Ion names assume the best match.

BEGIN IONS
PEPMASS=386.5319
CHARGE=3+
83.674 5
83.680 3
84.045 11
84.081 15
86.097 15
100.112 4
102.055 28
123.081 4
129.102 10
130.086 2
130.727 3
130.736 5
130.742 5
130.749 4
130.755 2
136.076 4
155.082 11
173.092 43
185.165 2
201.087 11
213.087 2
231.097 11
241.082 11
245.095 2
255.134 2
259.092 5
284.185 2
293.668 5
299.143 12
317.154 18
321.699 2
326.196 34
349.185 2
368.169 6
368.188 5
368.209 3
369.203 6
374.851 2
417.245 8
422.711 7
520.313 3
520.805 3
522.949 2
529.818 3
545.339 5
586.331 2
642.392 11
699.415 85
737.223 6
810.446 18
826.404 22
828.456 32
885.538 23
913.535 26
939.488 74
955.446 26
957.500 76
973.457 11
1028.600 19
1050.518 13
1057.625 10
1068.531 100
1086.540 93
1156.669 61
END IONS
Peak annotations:
m/z 417.25: y3 +REL
m/z 545.34: y4 +K
m/z 642.39: y5 +P
m/z 321.70: y5(2+)
m/z 699.42: y6 +G
m/z 828.46: y7 +E
m/z 957.50: y8 +E
m/z 1086.54: y9 +E
m/z 201.09: b2 +AE
m/z 810.45: y7-H2O
m/z 939.49: y8-H2O
m/z 1068.53: y9-H2O
m/z 173.09: a2
m/z 155.08: int. GP
m/z 231.10: int. EE-CO
m/z 241.08: int. EE-H2O
m/z 259.09: int. EE
m/z 84.05: E-H2O immonium
m/z 84.08: K-NH3 immonium
m/z 86.10: L/I immonium
m/z 102.06: E immonium
Candidates:
1) AEEEGPKREL: high
Modified residues: none; Bond coverage: 7 of 9; Protein: Ribosome quality control complex subunit TCF25 (TCF25, Q9BQ70); Residues: 34-43; Species: Homo sapiens; Neutral mass: 1156.574 Da

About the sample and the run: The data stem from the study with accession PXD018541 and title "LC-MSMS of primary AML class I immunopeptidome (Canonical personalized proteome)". The sample under study is from Homo sapiens. Sample details: material: leukemic blasts; clinical group: acute myeloid leukemia; extract: MHC class I peptides. The peptides went into the measurement without being digested by a protease. Source instrument: Q Exactive HF.